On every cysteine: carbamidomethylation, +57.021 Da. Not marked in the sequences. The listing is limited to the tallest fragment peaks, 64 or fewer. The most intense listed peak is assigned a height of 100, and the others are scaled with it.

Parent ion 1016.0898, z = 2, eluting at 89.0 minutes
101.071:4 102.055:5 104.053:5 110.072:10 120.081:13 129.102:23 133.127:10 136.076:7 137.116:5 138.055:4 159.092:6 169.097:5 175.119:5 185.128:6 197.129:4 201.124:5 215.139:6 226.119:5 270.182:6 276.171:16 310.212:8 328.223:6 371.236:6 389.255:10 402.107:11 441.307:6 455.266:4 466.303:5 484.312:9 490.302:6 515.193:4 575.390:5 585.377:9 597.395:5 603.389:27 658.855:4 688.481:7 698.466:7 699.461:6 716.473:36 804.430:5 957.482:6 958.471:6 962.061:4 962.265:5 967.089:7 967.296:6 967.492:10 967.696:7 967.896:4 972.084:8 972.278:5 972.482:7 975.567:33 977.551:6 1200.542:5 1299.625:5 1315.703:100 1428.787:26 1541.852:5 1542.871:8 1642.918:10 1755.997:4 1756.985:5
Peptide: FKITIIPQDPVLFSGSLR (probable, 90%)
PTMs: none
Monoisotopic mass: 2030.1564 Da
Mass error: +4.2 ppm
Backbone bonds with an ion: 7 of 17
Species: Homo sapiens
Ions assigned:
- y1+, 175.12
- y9+, 975.57
- y12+, 1315.70
- y13+, 1428.79
- y15+, 1642.92
- y16+, 1756.00
- b2+, 276.17
- b3+, 389.26
- b4+, 490.30
- b5+, 603.39
- b6+, 716.47
- b5-H2O+, 585.38
- b6-H2O+, 698.47
- a5+, 575.39
- a6+, 688.48
- internal PV, 197.13
- internal SL, 201.12
- internal IT, 215.14
- internal PQ, 226.12
- internal PVL, 310.21
- internal ITI, 328.22
- internal ITII, 441.31
- imm Q, 101.07
- imm F, 120.08

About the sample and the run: The sample was obtained from Homo sapiens. Sample conditions: extract: whole proteome; method: triplex SILAC (light/medium/heavy), basic reversed-phase fractionation, Q Exactive; silac mix: light DMSO, medium lenalidomide 1 uM, heavy lenalidomide 10 uM; fraction: 07. Digested with trypsin. Fragment ions were generated by HCD.